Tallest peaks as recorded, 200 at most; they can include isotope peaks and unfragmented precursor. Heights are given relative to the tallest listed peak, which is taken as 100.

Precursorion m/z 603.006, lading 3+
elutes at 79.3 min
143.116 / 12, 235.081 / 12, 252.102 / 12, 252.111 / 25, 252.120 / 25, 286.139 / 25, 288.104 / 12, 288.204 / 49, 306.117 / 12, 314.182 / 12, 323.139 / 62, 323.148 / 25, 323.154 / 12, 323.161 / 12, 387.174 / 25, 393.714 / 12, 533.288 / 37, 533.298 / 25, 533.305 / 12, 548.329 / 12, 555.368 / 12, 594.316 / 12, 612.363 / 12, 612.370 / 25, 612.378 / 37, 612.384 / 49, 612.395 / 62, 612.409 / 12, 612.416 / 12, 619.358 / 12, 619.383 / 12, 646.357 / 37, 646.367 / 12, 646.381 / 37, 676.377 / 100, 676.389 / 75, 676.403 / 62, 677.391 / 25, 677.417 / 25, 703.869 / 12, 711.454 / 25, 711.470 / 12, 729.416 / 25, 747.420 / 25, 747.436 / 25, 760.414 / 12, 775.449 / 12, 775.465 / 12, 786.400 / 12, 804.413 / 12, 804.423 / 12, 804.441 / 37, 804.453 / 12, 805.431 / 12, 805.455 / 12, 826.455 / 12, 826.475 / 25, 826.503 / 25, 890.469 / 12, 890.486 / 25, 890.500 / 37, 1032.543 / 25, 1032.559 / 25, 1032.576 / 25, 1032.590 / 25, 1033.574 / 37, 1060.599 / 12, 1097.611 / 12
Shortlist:
  NHAPIITGLDVGAM(+15.99)LIR | almost certain, 99%
Theoretical neutral mass: 1805.9822 Da | Matched intensity: 36% | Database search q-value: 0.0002 | Observed mass: 1805.996 Da | Residues the ladder does not order: N1-H2, P4-I5, I16-R17
Assigned peaks: b2-NH3 at 235.081 | b2 at 252.111 | internal-GLD at 286.139 | y2 at 288.204 | b3-NH3 at 306.117 | b3 at 323.148 | b8-H2O++ at 393.714 | b5 at 533.288 | y4 at 548.329 | y5-CH4SO at 555.368 | y6-CH4SO at 612.384 | y5 at 619.358 | b6 at 646.367 | y6 at 676.377 | b14++ at 703.869 | y7-CH4SO at 711.454 | b7-H2O at 729.416 | b7 at 747.420 | b15++ at 760.414 | y7 at 775.449 | b8 at 804.441 | y8 at 890.469 | b10 at 1032.543 | y10 at 1060.599

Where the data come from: The sample derives from Chlamydomonas reinhardtii. Cleaved with trypsin. Spectra from TripleTOF 5600.